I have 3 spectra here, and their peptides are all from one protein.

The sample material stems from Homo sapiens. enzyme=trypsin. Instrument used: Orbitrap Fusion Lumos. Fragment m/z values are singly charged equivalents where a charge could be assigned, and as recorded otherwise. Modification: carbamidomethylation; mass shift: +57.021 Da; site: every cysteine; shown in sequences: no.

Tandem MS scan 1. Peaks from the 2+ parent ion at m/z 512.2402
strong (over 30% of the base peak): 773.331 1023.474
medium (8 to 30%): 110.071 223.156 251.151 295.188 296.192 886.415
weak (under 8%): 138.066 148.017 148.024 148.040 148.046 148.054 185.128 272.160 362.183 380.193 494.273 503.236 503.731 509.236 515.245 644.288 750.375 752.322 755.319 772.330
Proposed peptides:
- HIEEGGESR[Label:13C(6)15N(4)] (high)
Ions assigned:
| m/z | ion |
|---|---|
| 110.071 | imm. H |
| 185.128 | y1+ |
| 223.156 | a2+ |
| 251.151 | b2+ |
| 272.160 | y2+ |
| 362.183 | b3-H2O+ |
| 380.193 | b3+ |
| 503.236 | precursor-H2O++ |
| 503.731 | precursor-NH3++ |
| 509.236 | b4+ |
| 515.245 | y5+ |
| 644.288 | y6+ |
| 752.322 | b7+ |
| 755.319 | y7-H2O+ |
| 773.331 | y7+ |
| 886.415 | y8+ |
| 1023.474 | precursor+ |

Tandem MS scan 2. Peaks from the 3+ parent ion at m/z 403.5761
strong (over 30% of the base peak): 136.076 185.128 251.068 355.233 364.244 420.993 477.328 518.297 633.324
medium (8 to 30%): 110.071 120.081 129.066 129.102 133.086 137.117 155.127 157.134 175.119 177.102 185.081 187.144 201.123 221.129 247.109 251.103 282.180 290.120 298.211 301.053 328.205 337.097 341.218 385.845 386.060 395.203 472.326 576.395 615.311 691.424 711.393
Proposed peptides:
- K[Label:13C(6)15N(2)]NILVDYGLR[Label:13C(6)15N(4)] (high)
Ions assigned:
| m/z | ion |
|---|---|
| 136.076 | imm. Y |
| 185.128 | y1+ |
| 298.211 | y2+ |
| 341.218 | internal-NIL |
| 355.233 | y3+ |
| 364.244 | b3+ |
| 477.328 | b4+ |
| 518.297 | y4+ |
| 576.395 | b5+ |
| 615.311 | y5-H2O+ |
| 633.324 | y5+ |
| 691.424 | b6+ |

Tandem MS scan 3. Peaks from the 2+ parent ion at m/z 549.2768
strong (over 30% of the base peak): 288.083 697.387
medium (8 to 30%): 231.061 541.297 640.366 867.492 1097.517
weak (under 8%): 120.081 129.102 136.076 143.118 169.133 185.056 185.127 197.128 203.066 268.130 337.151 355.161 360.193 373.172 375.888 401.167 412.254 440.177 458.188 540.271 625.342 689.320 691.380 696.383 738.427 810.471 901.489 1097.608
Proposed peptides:
- DDGLGVENLR[Label:13C(6)15N(4)] (high)
Ions assigned:
| m/z | ion |
|---|---|
| 185.127 | y1+ |
| 203.066 | a2+ |
| 231.061 | b2+ |
| 288.083 | b3+ |
| 373.172 | a4+ |
| 401.167 | b4+ |
| 412.254 | y3+ |
| 440.177 | b5-H2O+ |
| 458.188 | b5+ |
| 540.271 | precursor-H2O++ |
| 541.297 | y4+ |
| 640.366 | y5+ |
| 697.387 | y6+ |
| 810.471 | y7+ |
| 867.492 | y8+ |

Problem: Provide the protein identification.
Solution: Acetyl-CoA carboxylase 2 (ACACB, O00763).